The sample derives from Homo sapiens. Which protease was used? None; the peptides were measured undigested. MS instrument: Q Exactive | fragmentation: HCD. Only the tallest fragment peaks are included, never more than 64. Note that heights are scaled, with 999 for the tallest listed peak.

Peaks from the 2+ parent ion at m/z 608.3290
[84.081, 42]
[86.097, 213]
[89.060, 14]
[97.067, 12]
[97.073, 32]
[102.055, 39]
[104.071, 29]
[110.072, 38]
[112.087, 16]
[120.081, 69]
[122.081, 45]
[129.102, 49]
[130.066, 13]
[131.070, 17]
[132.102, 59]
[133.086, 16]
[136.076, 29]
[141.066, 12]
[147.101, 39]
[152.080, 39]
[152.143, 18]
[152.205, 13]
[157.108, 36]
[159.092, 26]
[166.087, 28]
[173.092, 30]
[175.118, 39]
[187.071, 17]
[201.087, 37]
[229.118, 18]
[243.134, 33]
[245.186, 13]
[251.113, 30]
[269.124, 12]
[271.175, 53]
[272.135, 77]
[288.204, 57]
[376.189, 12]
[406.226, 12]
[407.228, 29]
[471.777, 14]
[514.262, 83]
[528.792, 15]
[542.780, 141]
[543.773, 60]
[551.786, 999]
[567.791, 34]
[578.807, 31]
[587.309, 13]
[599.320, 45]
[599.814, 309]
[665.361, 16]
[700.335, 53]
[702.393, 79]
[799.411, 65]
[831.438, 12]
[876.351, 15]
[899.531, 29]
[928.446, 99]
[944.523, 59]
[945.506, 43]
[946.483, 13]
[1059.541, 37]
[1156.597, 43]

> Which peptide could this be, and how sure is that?
RDLEWVERL
Confidence: 99%

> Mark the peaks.
132.102 [y1 +L], 288.204 [y2 +R], 702.393 [y5 +WVE], 831.438 [y6 +E], 944.523 [y7 +L], 1059.541 [y8 +D], 272.135 [b2 +RD], 514.262 [b4 +LE], 700.335 [b5 +W], 799.411 [b6 +V], 928.446 [b7 +E], 542.780 [b8++ +R], 271.175 [y2-NH3], 599.320 [parent-H2O++], 599.814 [parent-NH3++], 86.097 [imm(L/I)], 102.055 [imm(E)], 112.087 [imm(R-NH3)], 159.092 [imm(W)]

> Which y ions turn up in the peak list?
y1, y2, y5, y6, y7 and y8.

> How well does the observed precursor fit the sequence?
Theoretical m/z = 608.3277, thus error = +2.2 ppm.

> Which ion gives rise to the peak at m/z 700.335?
Peak m/z 700.335 -> b5: the first 5 residues (RDLEW), charge 1+.